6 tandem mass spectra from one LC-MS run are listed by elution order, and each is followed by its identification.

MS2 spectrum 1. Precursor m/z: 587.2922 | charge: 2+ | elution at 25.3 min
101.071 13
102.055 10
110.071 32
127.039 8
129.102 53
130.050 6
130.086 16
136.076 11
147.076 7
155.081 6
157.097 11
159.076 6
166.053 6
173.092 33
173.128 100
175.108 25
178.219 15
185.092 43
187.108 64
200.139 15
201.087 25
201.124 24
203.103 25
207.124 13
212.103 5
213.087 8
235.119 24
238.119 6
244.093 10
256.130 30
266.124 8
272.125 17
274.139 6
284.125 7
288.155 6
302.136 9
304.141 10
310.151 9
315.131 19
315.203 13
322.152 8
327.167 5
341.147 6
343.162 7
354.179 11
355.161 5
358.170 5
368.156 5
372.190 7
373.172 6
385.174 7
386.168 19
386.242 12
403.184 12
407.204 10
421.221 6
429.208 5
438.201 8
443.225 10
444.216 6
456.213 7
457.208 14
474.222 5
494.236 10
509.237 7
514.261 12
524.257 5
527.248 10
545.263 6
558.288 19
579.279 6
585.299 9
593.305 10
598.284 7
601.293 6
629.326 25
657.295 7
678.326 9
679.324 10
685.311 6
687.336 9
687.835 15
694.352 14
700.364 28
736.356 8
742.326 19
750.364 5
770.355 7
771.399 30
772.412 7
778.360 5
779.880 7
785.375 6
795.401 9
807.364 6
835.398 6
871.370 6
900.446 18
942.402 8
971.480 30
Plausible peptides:
- TTAEAAAGDAKPA, high, 99%
Mods: none | Precursor mass error: +2.1 ppm | Matched intensity: 39%
Ion assignments:
102.055	Imm-E
175.108	a2
185.092	b2-H2O
187.108	y2
203.103	b2
244.093	int(AGD)
256.130	b3-H2O
272.125	int(AEA)
274.139	b3
284.125	int(TAE-H2O)
302.136	int(TAE)
315.131	int(AAGD)
315.203	y3
343.162	int(AEAA)
372.190	int(GDAK)
373.172	int(TAEA)
385.174	b4-H2O
386.242	y4
403.184	b4
456.213	b5-H2O
474.222	b5
494.236	b11^2
527.248	b6-H2O
545.263	b6
558.288	y6
598.284	b7-H2O
629.326	y7
700.364	y8
771.399	y9
900.446	y10
971.480	y11

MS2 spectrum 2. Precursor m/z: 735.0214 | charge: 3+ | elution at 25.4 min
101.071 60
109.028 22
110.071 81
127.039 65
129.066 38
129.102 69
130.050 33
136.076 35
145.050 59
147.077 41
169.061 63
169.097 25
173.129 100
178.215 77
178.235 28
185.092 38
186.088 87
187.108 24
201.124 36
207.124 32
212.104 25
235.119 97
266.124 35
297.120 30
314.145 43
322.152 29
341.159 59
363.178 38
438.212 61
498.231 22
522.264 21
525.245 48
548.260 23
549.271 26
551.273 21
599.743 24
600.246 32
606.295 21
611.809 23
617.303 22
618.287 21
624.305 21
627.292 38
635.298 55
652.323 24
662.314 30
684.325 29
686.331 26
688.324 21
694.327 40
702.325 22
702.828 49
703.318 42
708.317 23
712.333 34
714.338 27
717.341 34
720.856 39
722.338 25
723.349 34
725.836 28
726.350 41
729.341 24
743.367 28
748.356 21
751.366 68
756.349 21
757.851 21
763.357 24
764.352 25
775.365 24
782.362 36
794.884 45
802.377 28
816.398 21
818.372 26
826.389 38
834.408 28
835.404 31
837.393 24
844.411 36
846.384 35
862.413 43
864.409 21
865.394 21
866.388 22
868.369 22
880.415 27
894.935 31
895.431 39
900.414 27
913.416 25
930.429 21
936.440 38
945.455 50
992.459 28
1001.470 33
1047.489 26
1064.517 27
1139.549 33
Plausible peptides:
- GQQTTVSPHQGQQTTVSPHQG, high, 99%
Mods: none | Precursor mass error: +0.5 ppm | Matched intensity: 36%
Ion assignments:
101.071	Imm-Q
110.071	Imm-H
169.061	b2-NH3
186.088	b2
297.120	b3-NH3
314.145	b3
322.152	int(SPH)
341.159	y3
363.178	y7^2
438.212	y4
498.231	b5-H2O
525.245	y5
548.260	int(PHQGQ)
606.295	y6-H2O
624.305	y6
684.325	b7-H2O
694.327	y13-NH3^2
702.828	y13^2
729.341	prec-NH3^3
751.366	y14^2
782.362	b8-NH3
794.884	y15^2
835.404	y16-H2O^2
844.411	y16^2
894.935	y17^2
895.431	y17^2 isotope
936.440	b9
945.455	y18^2
1047.489	b10-NH3
1064.517	b10
1139.549	y11

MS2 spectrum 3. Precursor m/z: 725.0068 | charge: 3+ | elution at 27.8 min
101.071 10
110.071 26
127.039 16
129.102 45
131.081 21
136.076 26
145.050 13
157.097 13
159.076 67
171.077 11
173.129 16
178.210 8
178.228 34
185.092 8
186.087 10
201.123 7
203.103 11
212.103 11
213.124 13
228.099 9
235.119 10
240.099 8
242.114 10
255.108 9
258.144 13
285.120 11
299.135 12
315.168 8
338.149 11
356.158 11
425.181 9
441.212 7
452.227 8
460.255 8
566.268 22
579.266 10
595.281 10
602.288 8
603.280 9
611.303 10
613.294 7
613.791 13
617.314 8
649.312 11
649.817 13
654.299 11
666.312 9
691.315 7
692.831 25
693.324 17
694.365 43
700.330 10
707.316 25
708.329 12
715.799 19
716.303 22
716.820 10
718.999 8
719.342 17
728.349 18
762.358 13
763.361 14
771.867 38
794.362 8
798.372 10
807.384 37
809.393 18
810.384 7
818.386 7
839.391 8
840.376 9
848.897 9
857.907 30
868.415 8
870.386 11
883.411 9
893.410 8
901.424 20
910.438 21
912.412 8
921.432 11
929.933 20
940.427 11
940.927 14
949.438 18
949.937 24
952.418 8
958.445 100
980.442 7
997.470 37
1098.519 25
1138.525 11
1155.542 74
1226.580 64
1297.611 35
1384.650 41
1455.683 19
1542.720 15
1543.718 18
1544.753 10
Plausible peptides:
- TGVGGSTASASAAGTSTDKNRNY, high, 99%
Mods: none | Precursor mass error: -2.6 ppm | Matched intensity: 64%
Ion assignments:
129.102	int(GV-CO)
131.081	a2
136.076	Imm-Y
157.097	int(GV)
159.076	b2
258.144	b3
315.168	b4
441.212	b6-H2O
452.227	y3
566.268	y4
613.294	b8-H2O
613.791	y11^2
649.312	y12^2
649.817	y12^2 isotope
692.831	y13^2
694.365	y5
700.330	b9-H2O
718.999	prec-H2O^3
719.342	prec-NH3^3
728.349	y14^2
763.361	y15-NH3^2
771.867	y15^2
798.372	y16-H2O^2
807.384	y16^2
809.393	y6
848.897	y17-H2O^2
857.907	y17^2
893.410	y7-NH3
901.424	y18^2
910.438	y7
921.432	y19-NH3^2
929.933	y19^2
949.438	y20-H2O^2
949.937	y20-NH3^2
958.445	y20^2
980.442	y8-NH3
997.470	y8
1098.519	y9
1138.525	y10-NH3
1155.542	y10
1226.580	y11
1297.611	y12
1384.650	y13
1455.683	y14
1542.720	y15
1543.718	y15 isotope

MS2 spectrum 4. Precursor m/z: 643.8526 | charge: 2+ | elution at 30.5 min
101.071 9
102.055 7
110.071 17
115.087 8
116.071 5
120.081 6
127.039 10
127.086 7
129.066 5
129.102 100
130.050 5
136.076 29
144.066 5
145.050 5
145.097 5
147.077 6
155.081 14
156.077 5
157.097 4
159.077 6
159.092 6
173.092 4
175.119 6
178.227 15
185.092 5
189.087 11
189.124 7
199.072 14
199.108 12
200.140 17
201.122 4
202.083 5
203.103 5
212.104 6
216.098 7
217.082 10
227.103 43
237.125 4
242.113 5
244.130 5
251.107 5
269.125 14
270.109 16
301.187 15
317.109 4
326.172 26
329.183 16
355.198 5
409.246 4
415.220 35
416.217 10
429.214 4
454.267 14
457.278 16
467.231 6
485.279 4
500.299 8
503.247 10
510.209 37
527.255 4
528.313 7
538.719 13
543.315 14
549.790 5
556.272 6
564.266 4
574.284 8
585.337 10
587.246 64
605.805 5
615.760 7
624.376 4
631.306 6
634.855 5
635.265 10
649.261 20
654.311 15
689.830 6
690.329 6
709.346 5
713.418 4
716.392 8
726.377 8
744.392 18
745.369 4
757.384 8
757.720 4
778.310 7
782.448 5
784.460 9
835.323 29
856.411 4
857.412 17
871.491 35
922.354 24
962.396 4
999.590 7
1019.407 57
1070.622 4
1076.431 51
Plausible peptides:
- DTAKSAGIKPEVA, high, 99%
Mods: none | Precursor mass error: +2.2 ppm | Matched intensity: 28%
Ion assignments:
102.055	Imm-E
189.087	a2
189.124	y2
199.072	b2-H2O
216.098	int(SAG)
217.082	b2
270.109	b3-H2O
301.187	int(TAK)
326.172	int(PEV)
329.183	int(SAGI)
355.198	int(KPE)
415.220	y4
416.217	b4
454.267	int(KPEV)
485.279	b10^2
500.299	y10^2
503.247	b5
543.315	y5
549.790	b11^2
556.272	b6-H2O
574.284	b6
631.306	b7
713.418	y7
716.392	a8
726.377	b8-H2O
744.392	b8
784.460	y8
871.491	y9
999.590	y10
1070.622	y11

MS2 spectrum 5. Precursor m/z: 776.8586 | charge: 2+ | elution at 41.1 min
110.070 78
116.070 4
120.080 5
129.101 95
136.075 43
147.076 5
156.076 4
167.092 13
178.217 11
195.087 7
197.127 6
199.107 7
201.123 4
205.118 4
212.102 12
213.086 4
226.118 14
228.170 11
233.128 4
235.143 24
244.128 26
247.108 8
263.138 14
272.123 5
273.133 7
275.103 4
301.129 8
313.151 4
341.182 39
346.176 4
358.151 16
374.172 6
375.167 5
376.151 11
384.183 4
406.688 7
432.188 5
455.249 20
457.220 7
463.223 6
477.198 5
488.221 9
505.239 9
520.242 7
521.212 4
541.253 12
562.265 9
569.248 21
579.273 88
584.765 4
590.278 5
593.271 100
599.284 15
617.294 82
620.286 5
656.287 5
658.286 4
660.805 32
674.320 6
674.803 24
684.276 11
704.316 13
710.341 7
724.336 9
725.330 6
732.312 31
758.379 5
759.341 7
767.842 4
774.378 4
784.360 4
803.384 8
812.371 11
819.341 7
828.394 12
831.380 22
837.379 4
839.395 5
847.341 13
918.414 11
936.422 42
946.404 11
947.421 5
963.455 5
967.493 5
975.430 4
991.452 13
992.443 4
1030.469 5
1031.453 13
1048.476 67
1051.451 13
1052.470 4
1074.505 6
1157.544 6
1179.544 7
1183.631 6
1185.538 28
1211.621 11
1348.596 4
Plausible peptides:
- [-17.0265]-QYVKDPNYGHYVS, high, 99%
Mods: cyclisation to pyroglutamate on the N-terminus | Precursor mass error: +2.1 ppm | Matched intensity: 61%
Ion assignments:
110.070	Imm-H
136.075	Imm-Y
167.092	int(GH-CO)
195.087	int(GH)
205.118	y2
212.102	int(PN)
213.086	int(DP)
228.170	int(VK)
235.143	int(YV-CO)
244.128	int(KD)
247.108	a2
263.138	int(YV)
273.133	int(HY-CO)
275.103	b2
301.129	int(HY)
341.182	int(KDP)
346.176	a3
358.151	int(YGH)
374.172	b3
375.167	int(PNY)
432.188	int(PNYG)
457.220	int(GHYV)
505.239	y4
521.212	int(YGHY)
562.265	y5
569.248	int(PNYGH)
590.278	y10^2
593.271	b10^2
599.284	b5-H2O
617.294	b5
674.803	b11^2
724.336	b12^2
725.330	y6
732.312	int(PNYGHY)
828.394	b7
918.414	y8-H2O
936.422	y8
963.455	a8
991.452	b8
1030.469	b9-H2O
1031.453	b9-NH3
1048.476	b9
1051.451	y9
1157.544	a10
1179.544	y10
1185.538	b10
1348.596	b11

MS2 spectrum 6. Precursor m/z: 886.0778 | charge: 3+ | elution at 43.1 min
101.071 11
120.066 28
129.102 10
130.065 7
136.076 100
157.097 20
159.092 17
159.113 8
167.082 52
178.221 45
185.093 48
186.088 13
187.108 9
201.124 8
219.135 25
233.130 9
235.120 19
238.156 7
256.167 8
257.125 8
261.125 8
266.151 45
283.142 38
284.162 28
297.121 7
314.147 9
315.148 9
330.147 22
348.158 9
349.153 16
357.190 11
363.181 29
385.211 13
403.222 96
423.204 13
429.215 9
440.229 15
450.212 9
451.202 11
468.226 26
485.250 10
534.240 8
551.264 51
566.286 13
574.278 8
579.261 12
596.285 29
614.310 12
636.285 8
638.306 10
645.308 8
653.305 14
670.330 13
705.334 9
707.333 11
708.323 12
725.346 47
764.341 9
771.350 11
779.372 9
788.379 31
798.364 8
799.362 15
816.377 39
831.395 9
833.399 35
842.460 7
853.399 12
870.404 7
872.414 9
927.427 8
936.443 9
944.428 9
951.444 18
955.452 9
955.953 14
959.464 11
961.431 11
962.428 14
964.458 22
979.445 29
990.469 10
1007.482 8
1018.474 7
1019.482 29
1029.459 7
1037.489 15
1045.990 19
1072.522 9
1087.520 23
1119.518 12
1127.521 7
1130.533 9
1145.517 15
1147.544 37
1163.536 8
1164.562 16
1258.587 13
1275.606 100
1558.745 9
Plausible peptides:
- TSPHQPGQWQQPGQGQQGYYPSVT, high, 99%
Mods: none | Precursor mass error: +0.5 ppm | Matched intensity: 58%
Ion assignments:
101.071	Imm-Q
120.066	y1
136.076	Imm-Y
159.092	Imm-W
201.124	y2-H2O
219.135	y2
266.151	int(PSV-H2O)
283.142	int(QPG)
284.162	int(PSV)
314.147	int(QGQ)
330.147	int(YPS-H2O)
348.158	int(YPS)
349.153	int(QGY)
363.181	int(PHQ)
385.211	y4-H2O
403.222	y4
423.204	b4
450.212	int(SPHQ)
468.226	int(PGQGQ)
534.240	b5-NH3
551.264	b5
566.286	y5
574.278	b10^2
596.285	int(PGQGQQ)
638.306	b11^2
705.334	b7
725.346	int(PGQWQQ)
779.372	b14^2
799.362	b15-NH3^2
816.377	b8-NH3
833.399	b8
927.427	b17-NH3^2
955.452	b18-H2O^2
955.953	b18-NH3^2
964.458	b18^2
1019.482	b9
1037.489	b19-NH3^2
1045.990	b19^2
1127.521	b20^2
1147.544	b10
1258.587	b11-NH3
1275.606	b11

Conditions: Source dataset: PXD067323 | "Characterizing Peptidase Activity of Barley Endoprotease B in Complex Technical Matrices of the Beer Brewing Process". Organisms in this study: Hordeum vulgare subsp. vulgare and Komagataella phaffii. The study characterises the cleavage specificity of recombinant barley endoprotease B, secreted by Komagataella phaffii, in four brewing matrices (raw barley, malt, wort and beer). Matrix extracts were incubated in triplicate with the enzyme or with water as a reference. Released peptides were analysed by peptidomics to derive cleavage motifs and gluten peptide hydrolysis. No protease was added before measurement. Instrument: Orbitrap Fusion Lumos; fragmentation: HCD.